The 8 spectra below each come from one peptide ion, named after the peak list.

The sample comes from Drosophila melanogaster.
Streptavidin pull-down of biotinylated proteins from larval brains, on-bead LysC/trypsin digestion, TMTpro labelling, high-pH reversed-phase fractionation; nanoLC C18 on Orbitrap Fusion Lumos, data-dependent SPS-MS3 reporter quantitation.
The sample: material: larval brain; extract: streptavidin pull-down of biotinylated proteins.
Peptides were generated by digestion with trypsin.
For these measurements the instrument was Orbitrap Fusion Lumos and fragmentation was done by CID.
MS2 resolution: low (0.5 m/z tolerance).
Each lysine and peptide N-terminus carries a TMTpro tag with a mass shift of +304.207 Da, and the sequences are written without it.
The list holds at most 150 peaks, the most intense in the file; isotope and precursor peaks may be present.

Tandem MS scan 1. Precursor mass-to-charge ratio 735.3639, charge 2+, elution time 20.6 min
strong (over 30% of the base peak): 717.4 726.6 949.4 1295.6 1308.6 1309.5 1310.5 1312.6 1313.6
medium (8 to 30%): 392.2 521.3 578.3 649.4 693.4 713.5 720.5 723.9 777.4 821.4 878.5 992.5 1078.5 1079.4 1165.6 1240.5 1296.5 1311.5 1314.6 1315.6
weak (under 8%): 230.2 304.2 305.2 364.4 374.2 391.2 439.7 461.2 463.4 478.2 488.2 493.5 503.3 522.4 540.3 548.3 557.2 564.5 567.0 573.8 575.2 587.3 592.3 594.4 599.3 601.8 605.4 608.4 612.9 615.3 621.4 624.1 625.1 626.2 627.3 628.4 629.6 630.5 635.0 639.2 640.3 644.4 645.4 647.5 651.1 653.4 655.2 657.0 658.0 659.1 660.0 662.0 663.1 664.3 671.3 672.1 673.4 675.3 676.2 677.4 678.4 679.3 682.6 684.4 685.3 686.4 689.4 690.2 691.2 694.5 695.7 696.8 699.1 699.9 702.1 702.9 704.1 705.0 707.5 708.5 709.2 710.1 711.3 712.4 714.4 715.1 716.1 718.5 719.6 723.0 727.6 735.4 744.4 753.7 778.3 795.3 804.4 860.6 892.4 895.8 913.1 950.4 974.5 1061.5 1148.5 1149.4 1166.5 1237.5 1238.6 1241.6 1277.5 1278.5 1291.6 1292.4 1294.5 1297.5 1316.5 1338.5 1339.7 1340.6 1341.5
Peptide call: SEGAQTNSSER
ID confidence: 99%
From protein: Krueppel homolog 2 (Kr-h2, Q9V447) | Measured neutral mass: 1468.713 Da | Order not shown by the fragments: none
Ions assigned: y2 at 304.2, y3 at 391.2, b1 at 392.2, y4 at 478.2, b2-H2O at 503.3, b2 at 521.3, b2 isotope at 522.4, y5-NH3 at 575.2, b3 at 578.3, y5 at 592.3, a4 at 621.4, b4 at 649.4, y6-H2O at 675.3, y6 at 693.4, y6 isotope at 694.5, precursor-H2O++ at 726.6, b5 at 777.4, b5 isotope at 778.3, y7-NH3 at 804.4, y7 at 821.4, b6 at 878.5, y8 at 892.4, y9 at 949.4, y9 isotope at 950.4, b7-H2O at 974.5, b7 at 992.5, y10 at 1078.5, b10 at 1295.6, b10 isotope at 1296.5

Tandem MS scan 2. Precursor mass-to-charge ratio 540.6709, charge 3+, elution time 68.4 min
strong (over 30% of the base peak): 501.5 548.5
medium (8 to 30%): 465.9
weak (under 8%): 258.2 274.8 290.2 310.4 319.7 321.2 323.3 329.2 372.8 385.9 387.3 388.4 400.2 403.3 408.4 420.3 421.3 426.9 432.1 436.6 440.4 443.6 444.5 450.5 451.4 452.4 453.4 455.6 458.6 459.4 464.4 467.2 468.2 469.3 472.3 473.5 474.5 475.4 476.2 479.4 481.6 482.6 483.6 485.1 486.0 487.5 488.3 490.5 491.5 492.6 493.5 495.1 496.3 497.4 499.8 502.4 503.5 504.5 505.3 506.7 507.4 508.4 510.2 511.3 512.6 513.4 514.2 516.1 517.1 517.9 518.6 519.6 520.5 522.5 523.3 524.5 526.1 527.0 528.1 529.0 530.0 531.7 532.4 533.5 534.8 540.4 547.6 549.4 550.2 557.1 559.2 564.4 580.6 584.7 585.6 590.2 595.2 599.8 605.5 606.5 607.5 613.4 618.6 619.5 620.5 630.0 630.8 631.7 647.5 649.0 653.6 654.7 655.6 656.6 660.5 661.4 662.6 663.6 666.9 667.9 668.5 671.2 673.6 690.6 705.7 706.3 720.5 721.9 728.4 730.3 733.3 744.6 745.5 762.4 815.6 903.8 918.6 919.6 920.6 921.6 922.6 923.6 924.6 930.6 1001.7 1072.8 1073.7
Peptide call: AALLAADAAPK
ID confidence: 90%
From protein: Ribosomal L1 domain-containing protein CG13096 (CG13096, Q9VLK2) | Measured neutral mass: 1618.991 Da | Order not shown by the fragments: A1-A6, D7-A8
Ions assigned: y2++ at 274.8, b6++ at 408.4, y1 at 451.4, y1 isotope at 452.4, b8++ at 501.5, b9-H2O++ at 528.1, precursor-H2O+++ at 534.8, y2 at 548.5, y2 isotope at 549.4, y3 at 619.5, y3 isotope at 620.5

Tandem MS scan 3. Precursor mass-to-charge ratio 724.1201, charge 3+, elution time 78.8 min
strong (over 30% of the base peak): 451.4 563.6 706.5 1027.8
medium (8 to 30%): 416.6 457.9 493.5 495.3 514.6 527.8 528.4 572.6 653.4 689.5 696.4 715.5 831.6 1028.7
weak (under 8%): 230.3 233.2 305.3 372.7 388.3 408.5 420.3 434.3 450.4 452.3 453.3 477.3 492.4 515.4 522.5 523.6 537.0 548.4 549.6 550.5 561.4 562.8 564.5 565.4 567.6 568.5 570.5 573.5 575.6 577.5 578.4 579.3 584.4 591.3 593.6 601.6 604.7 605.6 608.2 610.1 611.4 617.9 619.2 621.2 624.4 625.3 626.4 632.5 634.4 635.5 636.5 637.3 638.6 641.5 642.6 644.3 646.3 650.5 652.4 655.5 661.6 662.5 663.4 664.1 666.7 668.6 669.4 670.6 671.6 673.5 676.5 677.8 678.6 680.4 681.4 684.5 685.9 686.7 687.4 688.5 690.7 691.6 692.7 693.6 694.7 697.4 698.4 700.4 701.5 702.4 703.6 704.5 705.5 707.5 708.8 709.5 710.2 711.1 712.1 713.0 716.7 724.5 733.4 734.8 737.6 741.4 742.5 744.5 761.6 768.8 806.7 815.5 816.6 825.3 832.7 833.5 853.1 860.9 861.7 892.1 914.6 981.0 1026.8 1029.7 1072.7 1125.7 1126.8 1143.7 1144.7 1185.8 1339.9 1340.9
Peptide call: TAAPVAVASAPVPVLAK
ID confidence: 99%
From protein: Ccp84Ae (Ccp84Ae, O97062) | Measured neutral mass: 2169.338 Da | Order not shown by the fragments: T1-A6, P11-V12, P13-V14
Ions assigned: y5++ at 416.6, y1 at 451.4, y1 isotope at 452.3, b7++ at 457.9, b8++ at 493.5, y7++ at 514.6, y2 at 522.5, y2 isotope at 523.6, b9-H2O++ at 527.8, b9++ at 537.0, b10-H2O++ at 563.6, b10++ at 572.6, y3 at 635.5, y3 isotope at 636.5, b12-H2O++ at 661.6, b12++ at 670.6, b6 at 815.5, b6 isotope at 816.6, y5 at 831.6, y5 isotope at 832.7, y7 at 1027.8, y7 isotope at 1028.7, b10 at 1143.7, b10 isotope at 1144.7, b12 at 1339.9, b12 isotope at 1340.9

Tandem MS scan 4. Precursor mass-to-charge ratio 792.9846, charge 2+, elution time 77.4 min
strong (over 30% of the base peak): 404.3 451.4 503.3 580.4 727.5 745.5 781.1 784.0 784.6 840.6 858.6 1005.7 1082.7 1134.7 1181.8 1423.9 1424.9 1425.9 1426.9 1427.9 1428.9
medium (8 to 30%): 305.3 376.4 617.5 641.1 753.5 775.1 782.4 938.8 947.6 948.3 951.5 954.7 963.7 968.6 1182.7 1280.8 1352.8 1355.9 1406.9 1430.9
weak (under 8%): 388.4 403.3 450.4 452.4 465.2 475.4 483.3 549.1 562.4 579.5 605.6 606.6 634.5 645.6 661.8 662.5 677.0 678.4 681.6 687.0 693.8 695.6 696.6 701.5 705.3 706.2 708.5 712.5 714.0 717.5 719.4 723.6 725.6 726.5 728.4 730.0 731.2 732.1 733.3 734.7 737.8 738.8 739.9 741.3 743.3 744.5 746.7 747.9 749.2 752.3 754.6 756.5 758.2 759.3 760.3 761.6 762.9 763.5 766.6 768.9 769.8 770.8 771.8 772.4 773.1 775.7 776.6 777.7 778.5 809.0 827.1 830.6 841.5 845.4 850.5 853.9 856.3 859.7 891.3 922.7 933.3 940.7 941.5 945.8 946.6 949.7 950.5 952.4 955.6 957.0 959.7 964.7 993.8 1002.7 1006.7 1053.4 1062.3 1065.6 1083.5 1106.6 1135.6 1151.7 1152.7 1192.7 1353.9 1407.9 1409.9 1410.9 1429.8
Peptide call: VVNQLFEK
ID confidence: 99%
From protein: Large ribosomal subunit protein eL8 (RpL7A, P46223) | Measured neutral mass: 1583.955 Da | Order not shown by the fragments: none
Ions assigned: a1 at 376.4, b1 at 404.3, y1 at 451.4, y1 isotope at 452.4, a2 at 475.4, b2 at 503.3, y2-H2O at 562.4, y2 at 580.4, b3 at 617.5, y3 at 727.5, b4 at 745.5, b4 isotope at 746.7, precursor-H2O++ at 784.0, y4 at 840.6, b5 at 858.6, b5 isotope at 859.7, y5 at 968.6, b6 at 1005.7, b6 isotope at 1006.7, y6-NH3 at 1065.6, y6 at 1082.7, y6 isotope at 1083.5, b7 at 1134.7, b7 isotope at 1135.6, y7 at 1181.8, y7 isotope at 1182.7

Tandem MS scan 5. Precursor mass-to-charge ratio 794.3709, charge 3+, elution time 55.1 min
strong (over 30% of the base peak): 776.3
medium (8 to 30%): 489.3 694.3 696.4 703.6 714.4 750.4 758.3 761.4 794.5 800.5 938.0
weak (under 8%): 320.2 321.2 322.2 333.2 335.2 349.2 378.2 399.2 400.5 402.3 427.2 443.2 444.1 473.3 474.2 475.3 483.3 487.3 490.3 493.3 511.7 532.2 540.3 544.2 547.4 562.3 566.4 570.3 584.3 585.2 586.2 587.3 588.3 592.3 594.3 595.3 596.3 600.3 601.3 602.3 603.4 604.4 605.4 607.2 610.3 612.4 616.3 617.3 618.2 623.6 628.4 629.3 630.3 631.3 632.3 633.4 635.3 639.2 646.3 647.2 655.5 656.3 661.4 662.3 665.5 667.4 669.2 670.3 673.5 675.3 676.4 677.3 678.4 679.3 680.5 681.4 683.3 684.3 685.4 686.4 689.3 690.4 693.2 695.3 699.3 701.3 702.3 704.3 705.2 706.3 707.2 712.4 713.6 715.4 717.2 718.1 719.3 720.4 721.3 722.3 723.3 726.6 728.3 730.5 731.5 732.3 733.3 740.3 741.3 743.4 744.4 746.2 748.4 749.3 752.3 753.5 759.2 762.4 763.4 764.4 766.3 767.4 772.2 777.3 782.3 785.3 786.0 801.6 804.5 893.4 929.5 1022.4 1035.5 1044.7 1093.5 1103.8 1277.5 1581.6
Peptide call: AGEDDTEADEDEPTISNLR
ID confidence: 90%
From protein: Synapse-associated protein of 47 kDa (Sap47, Q960T2) | Measured neutral mass: 2380.091 Da | Order not shown by the fragments: A1-E7, D9-E10, N17-R19
Ions assigned: y3 at 402.3, y4 at 489.3, y4 isotope at 490.3, y5 at 602.3, y6-NH3 at 686.4, y6 at 703.6, y7 at 800.5, y7 isotope at 801.6, y8 at 929.5, b15-H2O++ at 938.0, b7 at 1022.4, y9 at 1044.7, b8 at 1093.5

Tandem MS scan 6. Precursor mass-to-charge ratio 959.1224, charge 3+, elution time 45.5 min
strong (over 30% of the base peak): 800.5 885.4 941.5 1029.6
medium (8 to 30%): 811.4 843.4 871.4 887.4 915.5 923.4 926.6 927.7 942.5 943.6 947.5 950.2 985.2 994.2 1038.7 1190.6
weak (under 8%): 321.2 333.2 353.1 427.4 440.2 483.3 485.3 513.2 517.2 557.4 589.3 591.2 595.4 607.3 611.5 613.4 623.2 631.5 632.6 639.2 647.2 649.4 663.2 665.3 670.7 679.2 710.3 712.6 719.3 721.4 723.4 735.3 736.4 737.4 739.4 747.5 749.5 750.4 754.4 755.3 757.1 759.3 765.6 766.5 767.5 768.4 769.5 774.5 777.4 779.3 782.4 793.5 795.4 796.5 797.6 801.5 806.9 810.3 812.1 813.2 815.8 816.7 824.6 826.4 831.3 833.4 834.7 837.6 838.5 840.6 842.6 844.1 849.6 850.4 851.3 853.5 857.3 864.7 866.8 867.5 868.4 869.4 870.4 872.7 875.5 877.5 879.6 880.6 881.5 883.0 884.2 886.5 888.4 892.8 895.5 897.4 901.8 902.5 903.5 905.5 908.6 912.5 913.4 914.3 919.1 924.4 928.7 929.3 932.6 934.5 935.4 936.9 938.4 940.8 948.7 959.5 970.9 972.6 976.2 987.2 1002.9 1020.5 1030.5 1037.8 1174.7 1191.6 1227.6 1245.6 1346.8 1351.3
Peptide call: EDPQETGEPAGNTATTTAPAGDDAVR
ID confidence: 90%
From protein: Eukaryotic translation initiation factor 4E1 (eIF4E1, P48598) | Measured neutral mass: 2874.345 Da | Order not shown by the fragments: E1-Q4, E5-E8, P9-A14, P19-R26
Ions assigned: b4 at 774.5, y8 at 800.5, y8 isotope at 801.5, y18++ at 843.4, y9 at 871.4, b5-H2O at 885.4, b16-H2O++ at 943.6, y10 at 972.6, b17-H2O++ at 994.2, b18-H2O++ at 1029.6, b18++ at 1038.7, y12 at 1174.7, b8 at 1190.6, b8 isotope at 1191.6

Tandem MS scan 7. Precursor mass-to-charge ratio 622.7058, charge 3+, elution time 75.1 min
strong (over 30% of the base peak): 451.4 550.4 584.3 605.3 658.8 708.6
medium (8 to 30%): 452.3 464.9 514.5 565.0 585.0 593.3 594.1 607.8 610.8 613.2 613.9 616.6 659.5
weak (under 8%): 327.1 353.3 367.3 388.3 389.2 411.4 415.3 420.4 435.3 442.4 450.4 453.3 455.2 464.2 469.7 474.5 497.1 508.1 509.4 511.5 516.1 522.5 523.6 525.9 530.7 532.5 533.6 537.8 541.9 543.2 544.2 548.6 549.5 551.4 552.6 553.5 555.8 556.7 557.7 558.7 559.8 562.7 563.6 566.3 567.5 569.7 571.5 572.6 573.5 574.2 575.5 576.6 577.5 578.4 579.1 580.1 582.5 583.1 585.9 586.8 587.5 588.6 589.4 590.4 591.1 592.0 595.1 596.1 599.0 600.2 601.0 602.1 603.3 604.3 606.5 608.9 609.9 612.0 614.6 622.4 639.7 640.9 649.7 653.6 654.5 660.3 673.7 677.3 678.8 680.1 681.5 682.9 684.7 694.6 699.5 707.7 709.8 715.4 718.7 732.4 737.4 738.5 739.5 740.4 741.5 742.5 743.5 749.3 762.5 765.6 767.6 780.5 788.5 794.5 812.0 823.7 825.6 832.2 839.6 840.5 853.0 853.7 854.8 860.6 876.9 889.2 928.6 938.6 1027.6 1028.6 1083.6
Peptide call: ALENPVVTGMVK
ID confidence: 99%
From protein: Cold shock domain-containing protein CG9705 (CG9705, Q9VVA0) | Measured neutral mass: 1865.096 Da | Order not shown by the fragments: A1-V6
Ions assigned: y1 at 451.4, y1 isotope at 452.3, b6++ at 464.9, b7++ at 514.5, y2 at 550.4, y2 isotope at 551.4, b8++ at 565.0, b9-H2O++ at 584.3, b9++ at 593.3, b10++ at 658.8, y3 at 681.5, b11++ at 708.6, y4 at 738.5, y4 isotope at 739.5, y5 at 839.6, y5 isotope at 840.5, b6 at 928.6, b7 at 1027.6, b7 isotope at 1028.6

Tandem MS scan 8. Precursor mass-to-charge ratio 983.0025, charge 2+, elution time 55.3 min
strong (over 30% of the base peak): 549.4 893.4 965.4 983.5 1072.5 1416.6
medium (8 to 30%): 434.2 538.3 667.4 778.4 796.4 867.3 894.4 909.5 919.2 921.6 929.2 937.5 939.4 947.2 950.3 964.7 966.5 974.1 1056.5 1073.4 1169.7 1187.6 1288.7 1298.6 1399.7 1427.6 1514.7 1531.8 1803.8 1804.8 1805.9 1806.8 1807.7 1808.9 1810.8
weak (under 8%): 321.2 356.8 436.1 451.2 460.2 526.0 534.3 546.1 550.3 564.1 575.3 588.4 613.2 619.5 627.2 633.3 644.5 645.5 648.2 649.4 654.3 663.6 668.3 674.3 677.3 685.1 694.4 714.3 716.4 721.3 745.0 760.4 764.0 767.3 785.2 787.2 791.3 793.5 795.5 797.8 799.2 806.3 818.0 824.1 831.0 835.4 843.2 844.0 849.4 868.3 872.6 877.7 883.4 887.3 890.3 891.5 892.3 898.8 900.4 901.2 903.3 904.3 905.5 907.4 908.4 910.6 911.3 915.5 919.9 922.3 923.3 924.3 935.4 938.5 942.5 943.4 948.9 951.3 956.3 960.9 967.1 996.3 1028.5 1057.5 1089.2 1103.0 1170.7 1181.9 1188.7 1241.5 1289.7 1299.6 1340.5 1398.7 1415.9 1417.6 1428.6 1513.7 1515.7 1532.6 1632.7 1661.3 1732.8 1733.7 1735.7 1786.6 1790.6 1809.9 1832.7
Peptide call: EDQTDYLEESK
ID confidence: 99%
From protein: Heat shock protein 83 (Hsp83, P02828) | Measured neutral mass: 1963.990 Da | Order not shown by the fragments: none
Ions assigned: b1 at 434.2, y1 at 451.2, y2 at 538.3, b2 at 549.4, b2 isotope at 550.3, y3 at 667.4, y3 isotope at 668.3, b3 at 677.3, b4-H2O at 760.4, b4 at 778.4, y4 at 796.4, y5-H2O at 891.5, b5 at 893.4, b5 isotope at 894.4, y5 at 909.5, y5 isotope at 910.6, precursor-H2O++ at 974.1, a6 at 1028.5, b6 at 1056.5, b6 isotope at 1057.5, y6 at 1072.5, y6 isotope at 1073.4, b7 at 1169.7, b7 isotope at 1170.7, y7 at 1187.6, y7 isotope at 1188.7, y8 at 1288.7, y8 isotope at 1289.7, b8 at 1298.6, b8 isotope at 1299.6, y9-H2O at 1398.7, y9-NH3 at 1399.7, y9 at 1416.6, y9 isotope at 1417.6, b9 at 1427.6, b9 isotope at 1428.6, b10 at 1514.7, b10 isotope at 1515.7, y10 at 1531.8, y10 isotope at 1532.6